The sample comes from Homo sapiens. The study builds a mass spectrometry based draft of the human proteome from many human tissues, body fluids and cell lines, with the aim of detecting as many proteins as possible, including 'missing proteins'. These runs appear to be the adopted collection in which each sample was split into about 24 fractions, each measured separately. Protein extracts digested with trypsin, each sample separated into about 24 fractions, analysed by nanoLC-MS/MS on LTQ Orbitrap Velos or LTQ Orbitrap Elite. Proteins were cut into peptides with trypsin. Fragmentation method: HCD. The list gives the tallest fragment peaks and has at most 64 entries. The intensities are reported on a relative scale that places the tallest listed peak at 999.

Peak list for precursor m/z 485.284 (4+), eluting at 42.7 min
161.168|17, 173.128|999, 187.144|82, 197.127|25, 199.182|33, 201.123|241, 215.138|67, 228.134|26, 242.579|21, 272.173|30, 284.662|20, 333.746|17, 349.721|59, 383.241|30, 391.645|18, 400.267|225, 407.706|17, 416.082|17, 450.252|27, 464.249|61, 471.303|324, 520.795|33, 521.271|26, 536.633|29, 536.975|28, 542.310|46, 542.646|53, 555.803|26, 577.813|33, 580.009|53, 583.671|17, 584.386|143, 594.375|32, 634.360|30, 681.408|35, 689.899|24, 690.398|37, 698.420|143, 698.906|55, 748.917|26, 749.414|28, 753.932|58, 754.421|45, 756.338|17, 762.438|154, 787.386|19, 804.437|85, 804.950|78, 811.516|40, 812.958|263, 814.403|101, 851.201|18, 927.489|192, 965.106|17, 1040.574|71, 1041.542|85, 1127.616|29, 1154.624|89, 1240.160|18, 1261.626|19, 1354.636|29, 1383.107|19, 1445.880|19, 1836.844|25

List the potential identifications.
SLLTQLRAEDLNIAPRK
Reliability: 0.99

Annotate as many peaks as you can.
* 400.267 = y3
* 471.303 = y4
* 584.386 = y5
* 698.420 = y6
* 349.721 = y6^2+
* 811.516 = y7
* 762.438 = y13^2+
* 812.958 = y14^2+
* 542.310 = y14^3+
* 580.009 = y15^3+
* 201.123 = b2
* 1127.616 = b10
* 383.241 = y3-NH3
* 681.408 = y6-NH3
* 689.899 = y12-NH3^2+
* 753.932 = y13-NH3^2+
* 804.437 = y14-NH3^2+
* 555.803 = b10-NH3^2+
* 173.128 = a2
* 187.144 = int(LT-CO)
* 197.127 = int(LT-H2O)
* 215.138 = int(LT)
* 228.134 = int(LN)
* 542.646 = y14^3+ M+1
* 690.398 = y12-NH3^2+ M+1